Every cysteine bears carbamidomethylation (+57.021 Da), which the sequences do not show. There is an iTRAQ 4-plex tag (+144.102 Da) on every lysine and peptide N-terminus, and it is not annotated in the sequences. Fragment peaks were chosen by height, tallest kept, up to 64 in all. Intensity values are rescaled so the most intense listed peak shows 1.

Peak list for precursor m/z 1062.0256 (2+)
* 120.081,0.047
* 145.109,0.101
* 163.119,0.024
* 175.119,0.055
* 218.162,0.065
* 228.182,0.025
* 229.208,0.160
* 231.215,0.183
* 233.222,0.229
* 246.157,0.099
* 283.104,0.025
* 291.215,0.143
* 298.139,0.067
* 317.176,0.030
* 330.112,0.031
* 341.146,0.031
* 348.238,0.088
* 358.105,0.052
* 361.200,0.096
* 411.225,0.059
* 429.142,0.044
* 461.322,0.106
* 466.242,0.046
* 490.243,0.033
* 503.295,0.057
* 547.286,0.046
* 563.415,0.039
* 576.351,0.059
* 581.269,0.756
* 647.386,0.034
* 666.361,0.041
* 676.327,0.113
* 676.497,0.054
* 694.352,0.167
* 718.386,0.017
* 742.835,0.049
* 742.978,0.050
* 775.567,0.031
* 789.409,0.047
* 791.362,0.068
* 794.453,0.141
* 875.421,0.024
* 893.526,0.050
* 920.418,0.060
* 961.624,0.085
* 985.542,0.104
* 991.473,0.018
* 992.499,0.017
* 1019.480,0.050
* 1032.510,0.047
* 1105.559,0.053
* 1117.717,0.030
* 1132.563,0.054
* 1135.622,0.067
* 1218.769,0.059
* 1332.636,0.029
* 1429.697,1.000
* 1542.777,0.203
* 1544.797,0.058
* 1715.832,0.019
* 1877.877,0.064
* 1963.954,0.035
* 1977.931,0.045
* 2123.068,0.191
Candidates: {"TYGDIPAELVETAEEWR": "99%"}
Calculated mass: 2122.0340 Da | Mass error: +1.2 ppm | Backbone bonds with an ion: 12 of 16 | Cleavage: one end was not made by the enzyme
Annotated peaks: cleaved tag (145.109), y1+ (175.119), a1+ (218.162), b1+ (246.157), internal-PAE (298.139), y2+ (361.200), internal-IPAE (411.225), b3+ (466.242), y3+ (490.243), b4+ (581.269), a5+ (666.361), b5+ (694.352), y6+ (791.362), y7+ (920.418), b8+ (991.473), y8+ (1019.480), y9+ (1132.563), y11+ (1332.636), y12+ (1429.697), y13+ (1542.777), y16+ (1877.877)

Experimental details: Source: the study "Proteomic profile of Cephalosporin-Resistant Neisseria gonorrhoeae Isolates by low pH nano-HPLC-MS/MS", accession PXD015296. Derived from Neisseria gonorrhoeae. Conditions of this sample: material: cells; medium: GC agar; time: 20 h growth; extract: whole-cell lysate, tryptic peptides; itraq channels: reference strain ATCC 49226 (114) and three cephalosporin-resistant clinical isolates (115, 116, 117). Cleaved with trypsin. Instrument: Q Exactive.